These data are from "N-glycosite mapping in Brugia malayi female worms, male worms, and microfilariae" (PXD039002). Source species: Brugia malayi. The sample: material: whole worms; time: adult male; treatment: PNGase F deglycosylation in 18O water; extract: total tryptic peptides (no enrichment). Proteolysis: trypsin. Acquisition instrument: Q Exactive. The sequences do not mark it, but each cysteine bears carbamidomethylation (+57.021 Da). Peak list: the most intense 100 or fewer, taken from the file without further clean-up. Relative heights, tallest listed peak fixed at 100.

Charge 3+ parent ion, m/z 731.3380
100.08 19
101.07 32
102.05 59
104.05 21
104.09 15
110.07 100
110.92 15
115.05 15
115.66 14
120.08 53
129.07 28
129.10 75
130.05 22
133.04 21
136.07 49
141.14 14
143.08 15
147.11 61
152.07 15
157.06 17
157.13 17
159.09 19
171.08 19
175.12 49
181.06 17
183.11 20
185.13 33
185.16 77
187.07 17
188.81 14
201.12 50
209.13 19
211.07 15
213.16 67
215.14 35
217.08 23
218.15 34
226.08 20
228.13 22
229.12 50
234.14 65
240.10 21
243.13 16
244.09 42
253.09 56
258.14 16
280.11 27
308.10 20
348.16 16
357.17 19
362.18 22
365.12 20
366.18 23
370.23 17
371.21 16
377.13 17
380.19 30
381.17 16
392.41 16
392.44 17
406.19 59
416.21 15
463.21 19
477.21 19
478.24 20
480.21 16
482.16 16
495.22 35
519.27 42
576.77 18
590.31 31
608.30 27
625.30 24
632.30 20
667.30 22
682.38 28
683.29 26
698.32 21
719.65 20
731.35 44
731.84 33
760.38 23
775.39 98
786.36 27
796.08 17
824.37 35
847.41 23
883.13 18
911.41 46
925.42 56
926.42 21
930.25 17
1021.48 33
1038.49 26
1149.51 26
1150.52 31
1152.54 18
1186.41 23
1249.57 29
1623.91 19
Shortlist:
1. EIHDITTDLNESSM[+15.9949]AIGDSK	99%
PTMs: oxidation on M14
Calculated mass: 2190.9951 Da
Intensity explained: 38%
Bond coverage: 14 of 19
Precursor neutral mass: 2190.992 Da
Order not shown by the fragments: E1-I2, T6-D8, S13-M14, G17-D18
Peak annotations: a1+ 102.05 | imm. M 104.05 | imm. H 110.07 | y1-H2O+ 129.10 | y1+ 147.11 | a2+ 215.14 | y2+ 234.14 | b2+ 243.13 | internal LNE 357.17 | b3-H2O+ 362.18 | internal IHD 366.18 | b3+ 380.19 | y4+ 406.19 | b8++ 463.21 | b4-H2O+ 477.21 | b4+ 495.22 | y5+ 519.27 | b10++ 576.77 | y6+ 590.31 | b5+ 608.30 | b11-H2O++ 632.30 | y13-NH3++ 683.29 | y8-CH4SO+ 760.38 | y8+ 824.37 | y9-CH4SO+ 847.41 | y9+ 911.41 | b8+ 925.42 | b8+ iso1 926.42 | b9+ 1038.49 | b10+ 1152.54 | y12-H2O+ 1249.57